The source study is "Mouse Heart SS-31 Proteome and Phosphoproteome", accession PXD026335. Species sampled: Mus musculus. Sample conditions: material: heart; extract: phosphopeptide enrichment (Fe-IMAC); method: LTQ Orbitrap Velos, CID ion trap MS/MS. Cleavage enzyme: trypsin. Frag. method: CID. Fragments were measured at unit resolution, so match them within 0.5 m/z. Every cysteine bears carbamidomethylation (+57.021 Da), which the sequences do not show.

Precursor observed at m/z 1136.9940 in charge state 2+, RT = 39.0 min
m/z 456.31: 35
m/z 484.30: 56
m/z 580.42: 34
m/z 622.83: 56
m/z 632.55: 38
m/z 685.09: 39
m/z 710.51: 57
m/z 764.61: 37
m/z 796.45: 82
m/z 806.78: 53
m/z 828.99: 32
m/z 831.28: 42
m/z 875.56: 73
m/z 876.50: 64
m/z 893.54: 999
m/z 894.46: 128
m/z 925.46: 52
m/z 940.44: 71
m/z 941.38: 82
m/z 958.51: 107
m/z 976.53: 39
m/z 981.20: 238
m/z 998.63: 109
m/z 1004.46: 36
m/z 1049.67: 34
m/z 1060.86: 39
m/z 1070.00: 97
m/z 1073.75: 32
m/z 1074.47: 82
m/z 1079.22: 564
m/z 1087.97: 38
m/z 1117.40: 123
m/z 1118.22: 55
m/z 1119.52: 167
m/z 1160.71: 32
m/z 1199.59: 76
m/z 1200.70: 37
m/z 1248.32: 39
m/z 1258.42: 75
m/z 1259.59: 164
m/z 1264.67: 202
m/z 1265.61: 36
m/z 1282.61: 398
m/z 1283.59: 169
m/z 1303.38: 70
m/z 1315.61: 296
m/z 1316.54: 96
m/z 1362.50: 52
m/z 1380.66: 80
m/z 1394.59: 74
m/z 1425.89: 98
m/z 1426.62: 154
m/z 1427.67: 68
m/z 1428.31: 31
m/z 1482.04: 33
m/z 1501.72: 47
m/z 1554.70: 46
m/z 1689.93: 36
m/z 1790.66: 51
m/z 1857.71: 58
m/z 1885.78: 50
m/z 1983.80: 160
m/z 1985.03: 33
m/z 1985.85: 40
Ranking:
1) GSNLEGGSQQGPST(+79.97)PPNTPDPR (strong)
Modifications: phosphorylation on T14; Elemental formula: C89H142N29O39P; Calculated monoisotopic mass: 2271.9757 Da; Matched intensity: 51%; Precursor neutral mass: 2271.973 Da; Peptide ends: one end was not made by the enzyme
Fragment ions: {"796.45": "y7", "875.56": "y8-H2O", "893.54": "y8", "894.46": "y8 13C", "940.44": "b10-H2O", "941.38": "b10-NH3", "958.51": "b10", "976.53": "y9-H3PO4", "1074.47": "y9", "1160.71": "y11-H3PO4", "1199.59": "b13", "1200.70": "b13 13C", "1282.61": "b14-H3PO4", "1283.59": "b14-H3PO4 13C", "1315.61": "y12", "1316.54": "y12 13C", "1362.50": "b14-H2O", "1380.66": "b14", "1426.62": "y13-NH3", "1427.67": "y13-NH3 13C", "1554.70": "y14-NH3", "1983.80": "b20-H2O"}